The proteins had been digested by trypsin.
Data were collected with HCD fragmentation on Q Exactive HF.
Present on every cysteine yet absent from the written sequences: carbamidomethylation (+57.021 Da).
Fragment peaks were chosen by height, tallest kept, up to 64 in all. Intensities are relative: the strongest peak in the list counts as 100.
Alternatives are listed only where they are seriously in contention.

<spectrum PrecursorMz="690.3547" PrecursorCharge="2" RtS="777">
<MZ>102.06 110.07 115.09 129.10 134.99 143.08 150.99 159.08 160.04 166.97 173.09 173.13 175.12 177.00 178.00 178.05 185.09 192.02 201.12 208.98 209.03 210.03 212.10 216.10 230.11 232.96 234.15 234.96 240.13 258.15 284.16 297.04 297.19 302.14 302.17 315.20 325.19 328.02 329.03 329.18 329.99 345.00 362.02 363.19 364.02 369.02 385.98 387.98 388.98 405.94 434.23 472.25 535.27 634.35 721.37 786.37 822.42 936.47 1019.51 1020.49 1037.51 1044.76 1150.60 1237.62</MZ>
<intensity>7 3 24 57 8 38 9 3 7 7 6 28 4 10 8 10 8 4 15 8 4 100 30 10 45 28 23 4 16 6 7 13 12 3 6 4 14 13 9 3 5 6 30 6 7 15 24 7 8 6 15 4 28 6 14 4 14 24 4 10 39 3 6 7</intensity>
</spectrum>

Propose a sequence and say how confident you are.
- AASLTNTSVTAEKS (prob. 0.99)

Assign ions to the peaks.
imm(E) 102.06, a2+ 115.09, b2+ 143.08, b3-H2O+ 212.10, b3+ 230.11, y2+ 234.15, internal-SLT-H2O 284.16, internal-TAE 302.14, internal-SLT 302.17, b4-H2O+ 325.19, internal-LTN 329.18, y3+ 363.19, y4+ 434.23, y5+ 535.27, y6+ 634.35, y7+ 721.37, y8+ 822.42, y9+ 936.47, y10-H2O+ 1019.51, y10-NH3+ 1020.49, y10+ 1037.51, y11+ 1150.60, y12+ 1237.62

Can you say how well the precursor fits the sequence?
Taking 690.3543 as the calculated m/z, the error equals +0.6 ppm.